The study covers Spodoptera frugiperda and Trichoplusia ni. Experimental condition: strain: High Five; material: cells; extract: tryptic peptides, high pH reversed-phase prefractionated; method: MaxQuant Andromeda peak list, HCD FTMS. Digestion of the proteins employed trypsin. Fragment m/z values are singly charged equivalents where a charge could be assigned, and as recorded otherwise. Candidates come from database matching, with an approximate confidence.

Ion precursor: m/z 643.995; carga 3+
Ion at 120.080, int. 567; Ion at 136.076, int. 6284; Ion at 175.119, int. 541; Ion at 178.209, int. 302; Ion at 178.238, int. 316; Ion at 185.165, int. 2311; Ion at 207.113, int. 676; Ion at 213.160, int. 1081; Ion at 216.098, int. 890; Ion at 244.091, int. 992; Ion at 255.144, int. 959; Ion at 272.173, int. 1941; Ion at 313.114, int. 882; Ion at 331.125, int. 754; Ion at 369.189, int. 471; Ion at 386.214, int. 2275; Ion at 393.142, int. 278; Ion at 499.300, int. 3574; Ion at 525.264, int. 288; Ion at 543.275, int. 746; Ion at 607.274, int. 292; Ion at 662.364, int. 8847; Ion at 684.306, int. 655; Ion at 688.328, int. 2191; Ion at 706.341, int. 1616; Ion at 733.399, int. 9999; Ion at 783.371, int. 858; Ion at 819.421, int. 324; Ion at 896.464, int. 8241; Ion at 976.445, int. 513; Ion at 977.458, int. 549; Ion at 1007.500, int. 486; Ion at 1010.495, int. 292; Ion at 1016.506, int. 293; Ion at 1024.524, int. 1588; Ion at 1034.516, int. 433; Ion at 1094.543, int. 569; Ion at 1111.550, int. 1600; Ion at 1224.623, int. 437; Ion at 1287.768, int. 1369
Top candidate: IVNESYLSQYAYLNPR [very strong]
Elemental formula: C88H132N22O27; Explained intensity: 90%; Bonds covered: 12 of 15; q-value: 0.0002; Measured neutral mass: 1928.963 Da
Fragment matches: 136.076 (imm(Y)), 175.119 (y1), 185.165 (a2), 213.160 (b2), 216.098 (internal-SQ), 244.091 (internal-NE), 255.144 (y2-NH3), 272.173 (y2), 313.114 (internal-NES-H2O), 331.125 (internal-NES), 369.189 (y3-NH3), 386.214 (y3), 499.300 (y4), 525.264 (b5-H2O), 543.275 (b5), 662.364 (y5), 688.328 (b6-H2O), 706.341 (b6), 733.399 (y6), 819.421 (b7), 896.464 (y7), 1007.500 (y8-NH3), 1016.506 (b9-H2O), 1024.524 (y8), 1034.516 (b9), 1094.543 (y9-NH3), 1111.550 (y9), 1224.623 (y10)